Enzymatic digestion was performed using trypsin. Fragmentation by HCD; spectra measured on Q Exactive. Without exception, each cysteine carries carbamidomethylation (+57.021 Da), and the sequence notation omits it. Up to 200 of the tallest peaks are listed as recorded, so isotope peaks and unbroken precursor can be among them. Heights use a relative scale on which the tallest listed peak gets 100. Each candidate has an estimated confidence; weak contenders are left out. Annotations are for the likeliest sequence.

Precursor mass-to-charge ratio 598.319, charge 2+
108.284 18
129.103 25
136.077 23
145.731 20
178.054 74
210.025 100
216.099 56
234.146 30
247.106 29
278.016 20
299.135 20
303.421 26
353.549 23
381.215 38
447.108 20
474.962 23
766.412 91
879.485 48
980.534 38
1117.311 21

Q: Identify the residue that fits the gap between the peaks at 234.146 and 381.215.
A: Observed 147.069, residue mass 147.068, matched to phenylalanine (F).

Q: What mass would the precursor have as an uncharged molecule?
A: 1194.623 Da = 2 × (m/z − 1.00728).

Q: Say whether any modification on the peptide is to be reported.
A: No, there is none to report.

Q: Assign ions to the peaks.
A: 766.41 [y7]; 216.10 [b2]; 381.22 [y3]; 234.15 [y2]; 129.10 [y1-H2O]; 299.14 [b3-H2O]

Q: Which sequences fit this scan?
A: TNTIGNTLFSK
Estimated confidence: confident, 99%

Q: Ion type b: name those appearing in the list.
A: b2.

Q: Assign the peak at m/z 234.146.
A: What appears at m/z 234.146 is y2, namely the last 2 residues (SK), charge 1+.

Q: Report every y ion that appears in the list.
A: y2, y3 and y7.

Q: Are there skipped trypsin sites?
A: None.